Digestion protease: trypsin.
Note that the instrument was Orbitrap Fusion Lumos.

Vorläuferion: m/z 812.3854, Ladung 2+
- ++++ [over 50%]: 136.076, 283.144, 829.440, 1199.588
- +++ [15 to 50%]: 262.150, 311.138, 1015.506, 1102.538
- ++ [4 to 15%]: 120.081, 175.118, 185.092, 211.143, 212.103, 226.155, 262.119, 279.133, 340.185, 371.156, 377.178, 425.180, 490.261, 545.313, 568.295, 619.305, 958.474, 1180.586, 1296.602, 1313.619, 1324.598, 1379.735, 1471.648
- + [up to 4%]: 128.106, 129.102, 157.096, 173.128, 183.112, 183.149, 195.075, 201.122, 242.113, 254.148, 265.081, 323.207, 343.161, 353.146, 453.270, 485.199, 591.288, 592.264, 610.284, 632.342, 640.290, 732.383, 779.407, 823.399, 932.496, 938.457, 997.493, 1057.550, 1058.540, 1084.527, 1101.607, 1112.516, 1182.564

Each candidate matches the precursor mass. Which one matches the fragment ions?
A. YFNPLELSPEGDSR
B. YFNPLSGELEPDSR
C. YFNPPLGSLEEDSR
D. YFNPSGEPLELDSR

Best fit: D
Count the b and y ions that match: 8 for A, 8 for B, 9 for C and 14 for D.

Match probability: 99%
Identified fragments: 1199.588 y11; 829.440 y7; 283.144 a2; 136.076 imm. Y; 262.150 y2; 1015.506 y9; 1102.538 y10; 311.138 b2; 1313.619 y12; 371.156 int. PSGE; 120.081 imm. F; 490.261 y4; 425.180 b3; 262.119 int. FN; 377.178 y3; 619.305 y5; 212.103 int. NP; 568.295 int. PLELD; 340.185 int. EPL; 958.474 y8; 185.092 int. PS; 211.143 int. PL; 175.118 y1; 1296.602 y12-NH3; 1084.527 y10-H2O; 732.383 y6; 157.096 int. PS-CO; 1182.564 y11-NH3; 242.113 int. PSG; 183.149 int. PL-CO; 591.288 y11-H2O 2+; 453.270 int. PLEL; 997.493 y9-H2O